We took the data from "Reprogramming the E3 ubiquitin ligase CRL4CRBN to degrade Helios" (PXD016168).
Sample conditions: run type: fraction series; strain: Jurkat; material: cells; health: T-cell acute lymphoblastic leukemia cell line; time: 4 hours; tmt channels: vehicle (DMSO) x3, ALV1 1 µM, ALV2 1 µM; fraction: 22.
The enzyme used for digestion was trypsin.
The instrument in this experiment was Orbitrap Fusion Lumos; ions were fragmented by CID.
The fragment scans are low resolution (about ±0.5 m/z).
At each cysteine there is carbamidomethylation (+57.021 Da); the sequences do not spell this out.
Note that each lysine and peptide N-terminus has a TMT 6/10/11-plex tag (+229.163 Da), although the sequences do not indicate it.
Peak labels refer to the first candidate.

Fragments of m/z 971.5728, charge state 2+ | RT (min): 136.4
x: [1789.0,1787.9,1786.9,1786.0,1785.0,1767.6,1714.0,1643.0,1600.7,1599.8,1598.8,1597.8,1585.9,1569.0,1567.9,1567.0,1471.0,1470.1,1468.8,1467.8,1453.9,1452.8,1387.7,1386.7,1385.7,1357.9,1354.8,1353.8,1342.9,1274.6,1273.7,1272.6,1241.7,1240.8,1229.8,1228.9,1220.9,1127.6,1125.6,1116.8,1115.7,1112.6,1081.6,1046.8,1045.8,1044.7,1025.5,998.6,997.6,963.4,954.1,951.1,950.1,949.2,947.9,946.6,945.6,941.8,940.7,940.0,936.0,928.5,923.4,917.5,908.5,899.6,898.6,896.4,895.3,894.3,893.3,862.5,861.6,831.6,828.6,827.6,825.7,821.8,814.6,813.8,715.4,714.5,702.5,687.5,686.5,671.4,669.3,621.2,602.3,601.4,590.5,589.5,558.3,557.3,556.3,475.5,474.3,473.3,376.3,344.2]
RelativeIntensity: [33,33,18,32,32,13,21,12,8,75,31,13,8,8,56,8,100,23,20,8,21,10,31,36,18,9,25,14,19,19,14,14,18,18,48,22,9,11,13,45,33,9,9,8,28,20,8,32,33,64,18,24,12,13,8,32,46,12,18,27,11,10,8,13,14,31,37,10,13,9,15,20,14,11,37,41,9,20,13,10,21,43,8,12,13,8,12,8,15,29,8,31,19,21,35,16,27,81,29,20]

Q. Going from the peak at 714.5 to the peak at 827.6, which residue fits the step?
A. A gap of 113.1 fits leucine or isoleucine (L/I), residue mass 113.1.

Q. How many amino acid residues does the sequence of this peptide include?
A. The peptide is 14 residues long.

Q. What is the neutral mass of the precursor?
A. 1941.131 Da. Working: subtract the proton mass 1.00728 from the m/z, then multiply by 2.

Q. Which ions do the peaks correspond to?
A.
- y1, 376.3
- y3, 589.5
- y4, 702.5
- y5, 831.6
- y6, 945.6
- y7, 1044.7
- y8, 1115.7
- y9, 1228.9
- y11, 1470.1
- b3, 473.3
- b4, 601.4
- b5, 714.5
- b6, 827.6
- b7, 898.6
- b8, 997.6
- b10, 1240.8
- b11, 1353.8
- b12, 1467.8
- b13, 1567.0
- y5-NH3, 814.6
- a5, 686.5
- p-NH3^2, 963.4
- b3 isotope, 474.3
- y3 isotope, 590.5
- b4 isotope, 602.3
- b5 isotope, 715.4
- y6 isotope, 946.6

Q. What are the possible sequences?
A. AGDQILAVNEINVK
Certainty: 99%

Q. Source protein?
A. Regulator of G-protein signaling 12 (RGS12, O14924), residues 60 to 73.

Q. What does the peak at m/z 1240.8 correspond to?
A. That's b10 at m/z 1240.8, in other words the first 10 residues (AGDQILAVNE), charge 1+.

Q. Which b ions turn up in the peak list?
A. b3, b4, b5, b6, b7, b8, b10, b11, b12 and b13.

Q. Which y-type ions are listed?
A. y1, y3, y4, y5, y6, y7, y8, y9 and y11.